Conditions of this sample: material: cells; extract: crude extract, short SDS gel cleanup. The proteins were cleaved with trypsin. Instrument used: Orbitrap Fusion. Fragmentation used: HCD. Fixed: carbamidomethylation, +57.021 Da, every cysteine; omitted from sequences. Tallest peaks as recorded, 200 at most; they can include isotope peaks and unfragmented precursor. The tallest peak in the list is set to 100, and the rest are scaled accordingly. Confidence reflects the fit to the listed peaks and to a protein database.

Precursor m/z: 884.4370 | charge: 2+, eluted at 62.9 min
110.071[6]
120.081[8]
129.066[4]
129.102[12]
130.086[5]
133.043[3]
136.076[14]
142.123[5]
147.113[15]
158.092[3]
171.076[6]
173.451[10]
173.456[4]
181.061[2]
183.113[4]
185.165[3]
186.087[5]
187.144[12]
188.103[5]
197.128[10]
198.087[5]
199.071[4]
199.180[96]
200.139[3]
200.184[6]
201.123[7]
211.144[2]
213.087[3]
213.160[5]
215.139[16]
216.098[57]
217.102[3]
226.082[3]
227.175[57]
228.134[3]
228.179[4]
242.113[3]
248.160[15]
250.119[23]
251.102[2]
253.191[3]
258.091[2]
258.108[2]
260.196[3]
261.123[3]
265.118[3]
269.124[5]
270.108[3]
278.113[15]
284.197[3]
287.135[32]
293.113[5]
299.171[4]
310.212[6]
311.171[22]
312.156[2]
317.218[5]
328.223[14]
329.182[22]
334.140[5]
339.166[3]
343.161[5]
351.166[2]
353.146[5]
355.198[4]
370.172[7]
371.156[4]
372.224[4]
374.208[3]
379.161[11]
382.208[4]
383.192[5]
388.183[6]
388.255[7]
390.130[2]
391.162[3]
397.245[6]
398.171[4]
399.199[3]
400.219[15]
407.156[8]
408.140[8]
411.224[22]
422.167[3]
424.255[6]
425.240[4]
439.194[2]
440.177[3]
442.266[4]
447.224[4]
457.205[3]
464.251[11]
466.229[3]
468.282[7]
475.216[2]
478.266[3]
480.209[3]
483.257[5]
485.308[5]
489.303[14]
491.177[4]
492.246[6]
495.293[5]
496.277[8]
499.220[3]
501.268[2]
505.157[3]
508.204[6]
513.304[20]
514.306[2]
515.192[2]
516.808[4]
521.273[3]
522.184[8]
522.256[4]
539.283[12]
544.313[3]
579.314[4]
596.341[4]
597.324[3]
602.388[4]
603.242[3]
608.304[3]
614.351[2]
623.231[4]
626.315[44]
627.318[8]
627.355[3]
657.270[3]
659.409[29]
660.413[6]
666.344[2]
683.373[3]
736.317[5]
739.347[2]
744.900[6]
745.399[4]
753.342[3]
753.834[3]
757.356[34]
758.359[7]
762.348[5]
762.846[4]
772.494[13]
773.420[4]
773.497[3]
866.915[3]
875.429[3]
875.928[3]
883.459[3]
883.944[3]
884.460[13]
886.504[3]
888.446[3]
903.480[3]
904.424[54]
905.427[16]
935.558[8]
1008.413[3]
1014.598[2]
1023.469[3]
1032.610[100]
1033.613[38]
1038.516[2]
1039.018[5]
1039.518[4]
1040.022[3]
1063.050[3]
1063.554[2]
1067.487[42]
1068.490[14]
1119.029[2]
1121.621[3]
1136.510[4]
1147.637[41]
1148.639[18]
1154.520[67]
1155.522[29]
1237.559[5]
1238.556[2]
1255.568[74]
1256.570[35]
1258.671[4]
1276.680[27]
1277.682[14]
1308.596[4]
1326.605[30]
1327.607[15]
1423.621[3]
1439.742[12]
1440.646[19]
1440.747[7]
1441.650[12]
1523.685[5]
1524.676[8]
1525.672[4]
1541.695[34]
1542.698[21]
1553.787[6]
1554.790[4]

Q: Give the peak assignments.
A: 147.113 -> y1 | 248.160 -> y2 | 411.224 -> y3 | 539.283 -> y4 | 626.315 -> y5 | 757.356 -> y6 | 904.424 -> y7 | 1067.487 -> y8 | 1154.520 -> y9 | 1255.568 -> y10 | 1326.605 -> y11 | 1440.646 -> y12 | 1541.695 -> y13 | 227.175 -> b2 | 328.223 -> b3 | 442.266 -> b4 | 513.304 -> b5 | 614.351 -> b6 | 129.102 -> y1-H2O | 130.086 -> y1-NH3 | 521.273 -> y4-H2O | 522.256 -> y4-NH3 | 608.304 -> y5-H2O | 739.347 -> y6-H2O | 1136.510 -> y9-H2O | 1237.559 -> y10-H2O | 1308.596 -> y11-H2O | 1423.621 -> y12-NH3 | 1523.685 -> y13-H2O | 1524.676 -> y13-NH3 | 762.348 -> y13-H2O++ | 310.212 -> b3-H2O | 424.255 -> b4-H2O | 425.240 -> b4-NH3 | 495.293 -> b5-H2O | 496.277 -> b5-NH3 | 596.341 -> b6-H2O | 597.324 -> b6-NH3 | 683.373 -> b7-H2O | 199.180 -> a2 | 485.308 -> a5 | 875.429 -> prec-H2O++ | 158.092 -> internal-NA-CO | 186.087 -> internal-NA | 188.103 -> internal-TN-CO | 198.087 -> internal-TN-H2O | 216.098 -> internal-TN | 251.102 -> internal-SY | 265.118 -> internal-YT | 269.124 -> internal-TNA-H2O | 287.135 -> internal-TNA | 379.161 -> internal-SQY | 388.183 -> internal-TNAT | 398.171 -> internal-SYF | 400.219 -> internal-ITNA | 480.209 -> internal-SQYT | 499.220 -> internal-TSYF | 120.081 -> imm(F) | 136.076 -> imm(Y) | 200.184 -> a2 M+1 | 217.102 -> internal-TN M+1 | 228.179 -> b2 M+1 | 514.306 -> b5 M+1 | 627.318 -> y5 M+1 | 758.359 -> y6 M+1 | 762.846 -> y13-H2O++ M+1 | 875.928 -> prec-H2O++ M+1 | 905.427 -> y7 M+1 | 1068.490 -> y8 M+1 | 1155.522 -> y9 M+1 | 1238.556 -> y10-H2O M+1 | 1256.570 -> y10 M+1 | 1327.607 -> y11 M+1 | 1441.650 -> y12 M+1 | 1525.672 -> y13-NH3 M+1 | 1542.698 -> y13 M+1

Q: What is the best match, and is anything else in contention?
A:
- LITNATSYFMSQYTK (very high)
Likely co-fragmented peptide: ITNYEDPYLGLTAGIK (2+), giving 215.139 -> b2 | 260.196 -> y2 | 317.218 -> y3 | 329.182 -> b3 | 388.255 -> y4 | 489.303 -> y5 | 492.246 -> b4 | 602.388 -> y6 | 659.409 -> y7 | 736.317 -> b6 | 772.494 -> y8 | 935.558 -> y9 | 1032.610 -> y10 | 1147.637 -> y11 | 1276.680 -> y12 | 1439.742 -> y13 | 1553.787 -> y14